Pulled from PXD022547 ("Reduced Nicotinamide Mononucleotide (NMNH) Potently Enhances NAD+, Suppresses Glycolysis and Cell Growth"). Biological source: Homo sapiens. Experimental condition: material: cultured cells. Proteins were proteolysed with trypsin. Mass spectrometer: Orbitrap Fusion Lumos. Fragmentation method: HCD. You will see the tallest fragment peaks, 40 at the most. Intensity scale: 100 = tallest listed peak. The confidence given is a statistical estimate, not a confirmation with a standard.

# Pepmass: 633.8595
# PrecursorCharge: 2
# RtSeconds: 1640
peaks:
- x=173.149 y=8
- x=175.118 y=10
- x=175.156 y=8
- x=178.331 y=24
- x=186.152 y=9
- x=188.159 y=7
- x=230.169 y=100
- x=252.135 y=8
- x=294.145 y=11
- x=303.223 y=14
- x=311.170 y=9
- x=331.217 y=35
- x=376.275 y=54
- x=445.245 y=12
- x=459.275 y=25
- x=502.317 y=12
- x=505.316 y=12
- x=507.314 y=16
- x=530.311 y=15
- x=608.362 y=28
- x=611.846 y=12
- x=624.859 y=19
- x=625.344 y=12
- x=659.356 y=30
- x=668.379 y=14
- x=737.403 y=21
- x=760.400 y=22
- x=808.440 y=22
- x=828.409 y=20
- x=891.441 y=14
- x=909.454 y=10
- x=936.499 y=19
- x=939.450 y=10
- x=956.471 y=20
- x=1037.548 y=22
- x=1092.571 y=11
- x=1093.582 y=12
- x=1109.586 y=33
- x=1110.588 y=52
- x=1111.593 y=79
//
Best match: [TMT6plex]-TQAETMK[TMT6plex]
Probability correct: 99%
Modifications: a TMT 6/10/11-plex tag on the N-terminus and a TMT 6/10/11-plex tag on K7; Molecular formula: C48[13C]8H97N11[15N]2O17S; Theoretical neutral mass: 1265.7055 Da; Precursor mass error: -0.8 ppm; Share of listed intensity explained: 53%; Species: Homo sapiens; Precursor neutral mass: 1265.704 Da; Order not fixed by the main ion series: none
Marked peaks:
376.275  y1
507.314  y2
608.362  y3
737.403  y4
808.440  y5
936.499  y6
331.217  b1
459.275  b2
530.311  b3
659.356  b4
760.400  b5
891.441  b6
303.223  a1
502.317  a3
624.859  parent-H2O(2+)
625.344  parent-NH3(2+)
230.169  whole tag